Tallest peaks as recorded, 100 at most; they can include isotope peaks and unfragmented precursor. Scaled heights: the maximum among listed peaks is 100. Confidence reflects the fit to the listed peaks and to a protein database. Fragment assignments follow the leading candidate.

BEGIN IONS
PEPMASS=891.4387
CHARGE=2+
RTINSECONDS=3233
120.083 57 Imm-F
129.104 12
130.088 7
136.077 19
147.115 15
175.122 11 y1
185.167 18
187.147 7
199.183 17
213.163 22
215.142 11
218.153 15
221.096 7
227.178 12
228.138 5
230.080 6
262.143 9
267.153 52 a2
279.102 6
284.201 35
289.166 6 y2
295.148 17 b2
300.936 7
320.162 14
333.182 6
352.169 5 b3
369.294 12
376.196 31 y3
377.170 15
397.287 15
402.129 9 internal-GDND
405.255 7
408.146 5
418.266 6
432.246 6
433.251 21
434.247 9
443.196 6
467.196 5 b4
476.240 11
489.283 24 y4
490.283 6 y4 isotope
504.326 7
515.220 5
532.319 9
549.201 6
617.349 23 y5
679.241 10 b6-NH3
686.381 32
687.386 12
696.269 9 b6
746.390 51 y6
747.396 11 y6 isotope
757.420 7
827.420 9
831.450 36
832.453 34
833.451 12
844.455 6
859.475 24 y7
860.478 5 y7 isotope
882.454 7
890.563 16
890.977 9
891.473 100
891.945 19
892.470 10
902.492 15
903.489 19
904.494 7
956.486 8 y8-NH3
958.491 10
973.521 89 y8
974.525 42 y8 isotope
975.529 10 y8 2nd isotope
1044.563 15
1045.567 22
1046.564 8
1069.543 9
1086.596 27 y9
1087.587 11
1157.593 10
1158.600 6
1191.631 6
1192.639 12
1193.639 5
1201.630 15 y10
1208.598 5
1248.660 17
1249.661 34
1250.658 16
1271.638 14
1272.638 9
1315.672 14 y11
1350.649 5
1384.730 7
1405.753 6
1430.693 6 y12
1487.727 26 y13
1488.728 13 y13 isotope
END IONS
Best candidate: FFGDNDINIEQLSNR [99%]
Elemental formula: C77H116N22O27; Intensity explained: 39%; Bonds covered: 13 of 14; Order not shown by the fragments: none
Probably co-isolated: LVYGVGFAAAPAMNTVAK, 2+, precursor 890.49. Ions: 147.115 (y1), 213.163 (b2), 218.153 (y2), 433.251 (b4), 532.319 (b5), 831.450 (y8), 902.492 (y9), 1044.563 (y11), 1191.631 (y12), 1248.660 (b13)

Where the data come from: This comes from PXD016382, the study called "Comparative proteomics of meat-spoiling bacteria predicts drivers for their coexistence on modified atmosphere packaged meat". The sample: material: bacterial cells; medium: meat simulation medium; time: exponential growth phase. Protease used: trypsin. Spectra were acquired by HCD fragmentation; the instrument was Q Exactive HF-X.